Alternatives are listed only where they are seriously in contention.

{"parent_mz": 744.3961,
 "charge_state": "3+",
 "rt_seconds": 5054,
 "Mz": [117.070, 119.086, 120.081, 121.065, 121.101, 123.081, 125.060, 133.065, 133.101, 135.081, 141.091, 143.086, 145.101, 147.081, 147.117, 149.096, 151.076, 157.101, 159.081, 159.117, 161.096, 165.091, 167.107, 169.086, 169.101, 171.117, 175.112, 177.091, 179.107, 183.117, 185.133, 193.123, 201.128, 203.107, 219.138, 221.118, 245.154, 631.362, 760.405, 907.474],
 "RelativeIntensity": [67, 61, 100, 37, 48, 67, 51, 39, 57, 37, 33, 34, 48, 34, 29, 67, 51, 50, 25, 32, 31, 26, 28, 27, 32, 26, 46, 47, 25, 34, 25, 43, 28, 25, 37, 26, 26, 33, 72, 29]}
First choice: (tmt)-SSVQEFMTFTSQLIVER (prob. 60%)
Interpreted peaks:
b4: 631.362
b5: 760.405
b6: 907.474
Imm-F: 120.081

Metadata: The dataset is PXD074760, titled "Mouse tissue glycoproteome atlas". Material from Mus musculus was analysed. Conditions of this sample: strain: C57BL/6N; material: small intestine; extract: glycopeptide enriched (ZIC-HILIC); sex: 5 male and 5 female mice plus pooled reference in one TMT set. Digestion enzyme: trypsin. Mass spectrometer: Orbitrap Exploris 240. Fragmentation method: HCD.